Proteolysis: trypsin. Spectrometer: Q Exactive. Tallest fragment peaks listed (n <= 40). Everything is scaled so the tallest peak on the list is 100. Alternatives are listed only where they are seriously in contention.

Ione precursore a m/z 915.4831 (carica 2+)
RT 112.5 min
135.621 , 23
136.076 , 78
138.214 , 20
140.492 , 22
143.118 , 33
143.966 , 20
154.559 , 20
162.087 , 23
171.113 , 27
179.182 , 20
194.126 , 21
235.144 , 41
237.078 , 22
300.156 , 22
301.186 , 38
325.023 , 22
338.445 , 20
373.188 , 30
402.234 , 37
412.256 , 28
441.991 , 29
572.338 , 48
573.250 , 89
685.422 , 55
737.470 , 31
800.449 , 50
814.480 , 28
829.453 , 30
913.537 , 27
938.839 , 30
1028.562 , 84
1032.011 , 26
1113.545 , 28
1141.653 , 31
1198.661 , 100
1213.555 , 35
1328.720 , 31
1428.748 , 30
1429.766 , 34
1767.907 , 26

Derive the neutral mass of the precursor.
Subtract 1.00728 from the m/z and multiply the result by 2: 1828.952 Da.

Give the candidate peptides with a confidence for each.
GISGSTEGLDLDLGLTGPK
Assignment confidence: 90%

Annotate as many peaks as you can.
* 143.118 = a2
* 171.113 = b2
* 300.156 = int. EGL
* 301.186 = y3
* 402.234 = y4
* 572.338 = y6
* 685.422 = y7
* 800.449 = y8
* 913.537 = y9
* 1028.562 = y10
* 1141.653 = y11
* 1198.661 = y12

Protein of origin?
AHNAK nucleoprotein (AHNAK, A0A671VWS5), residues 2959 to 2977.

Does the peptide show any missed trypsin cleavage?
No missed sites.